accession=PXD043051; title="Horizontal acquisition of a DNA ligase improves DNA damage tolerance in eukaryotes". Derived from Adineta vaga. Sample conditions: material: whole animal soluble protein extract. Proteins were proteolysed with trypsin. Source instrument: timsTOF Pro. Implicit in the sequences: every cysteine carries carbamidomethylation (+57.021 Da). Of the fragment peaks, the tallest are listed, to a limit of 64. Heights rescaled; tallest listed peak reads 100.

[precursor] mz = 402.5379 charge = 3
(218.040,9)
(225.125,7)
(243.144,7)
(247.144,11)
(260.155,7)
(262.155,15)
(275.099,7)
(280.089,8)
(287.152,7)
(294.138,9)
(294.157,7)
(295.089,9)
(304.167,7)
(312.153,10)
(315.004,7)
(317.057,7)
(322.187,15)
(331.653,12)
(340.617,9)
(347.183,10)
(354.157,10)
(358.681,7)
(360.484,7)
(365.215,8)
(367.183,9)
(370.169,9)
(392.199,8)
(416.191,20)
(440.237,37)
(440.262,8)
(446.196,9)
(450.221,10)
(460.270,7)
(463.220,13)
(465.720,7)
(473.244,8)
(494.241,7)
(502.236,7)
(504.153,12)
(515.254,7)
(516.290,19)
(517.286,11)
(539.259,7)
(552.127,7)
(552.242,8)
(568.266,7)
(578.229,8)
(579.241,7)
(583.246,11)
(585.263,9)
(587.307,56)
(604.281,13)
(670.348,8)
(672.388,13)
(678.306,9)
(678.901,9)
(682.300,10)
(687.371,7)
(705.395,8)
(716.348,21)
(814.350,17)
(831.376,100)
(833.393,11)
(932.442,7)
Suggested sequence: KFVDEFHQR
Confidence in the match: 99%
Mods: none | Molecular formula: C55H80N16O15 | Monoisotopic mass: 1204.5989 Da | Error: -5.8 ppm | Bonds covered: 6 of 8 | Measured neutral mass: 1204.592 Da | Order not shown by the fragments: H7-R9
Peak assignments: 294.157: y(4)^2 | 358.681: y(5)^2 | 416.191: y(6)^2 | 440.237: y(3) | 465.720: y(7)^2 | 473.244: b(4)-17 | 539.259: y(8)^2 | 587.307: y(4) | 716.348: y(5) | 814.350: y(6)-17 | 831.376: y(6)